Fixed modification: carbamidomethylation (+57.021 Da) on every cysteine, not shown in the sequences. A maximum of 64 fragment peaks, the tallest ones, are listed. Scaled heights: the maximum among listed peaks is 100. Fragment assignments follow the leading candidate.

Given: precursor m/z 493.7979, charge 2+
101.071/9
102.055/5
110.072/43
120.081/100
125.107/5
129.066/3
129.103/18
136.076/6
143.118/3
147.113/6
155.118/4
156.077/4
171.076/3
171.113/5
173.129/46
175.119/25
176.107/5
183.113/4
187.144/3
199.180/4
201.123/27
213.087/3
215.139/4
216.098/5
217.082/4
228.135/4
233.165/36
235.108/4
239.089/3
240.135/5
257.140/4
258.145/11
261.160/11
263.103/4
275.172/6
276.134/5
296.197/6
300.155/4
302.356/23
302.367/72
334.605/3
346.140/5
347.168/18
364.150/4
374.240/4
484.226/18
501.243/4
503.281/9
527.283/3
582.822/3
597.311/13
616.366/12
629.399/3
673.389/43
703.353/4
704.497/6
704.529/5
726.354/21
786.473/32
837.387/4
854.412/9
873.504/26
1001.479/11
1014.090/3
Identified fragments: 147.113: y1+ | 275.172: y2+ | 374.240: y3+ | 503.281: y4+ | 616.366: y5+ | 673.389: y6+ | 786.473: y7+ | 873.504: y8+ | 201.123: b2+ | 129.103: y1-H2O+ | 258.145: y2-NH3+ | 183.113: b2-H2O+ | 296.197: b3-H2O+ | 173.129: a2+ | 300.155: GLE internal | 101.071: Q immonium | 102.055: E immonium
Shortlist:
1. LSLGLEVQK (very high)
Molecular formula: C44H79N11O14 | Theoretical neutral mass: 985.5808 Da | Precursor error: +0.5 ppm | Order not shown by the fragments: none
Looks chimeric with: IFTDFQELHGDR, 3+, precursor 493.24. Ions: 175.119: y1+ | 261.160: b2+ | 347.168: y3+ | 484.226: y4+ | 597.311: y5+ | 726.354: y6+ | 854.412: y7+ | 1001.479: y8+

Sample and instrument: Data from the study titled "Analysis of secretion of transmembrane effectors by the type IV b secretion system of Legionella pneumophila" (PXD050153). Taxon: Legionella pneumophila. Cleaved with trypsin. The mass spectrometer used was Q Exactive, with HCD as the fragmentation method.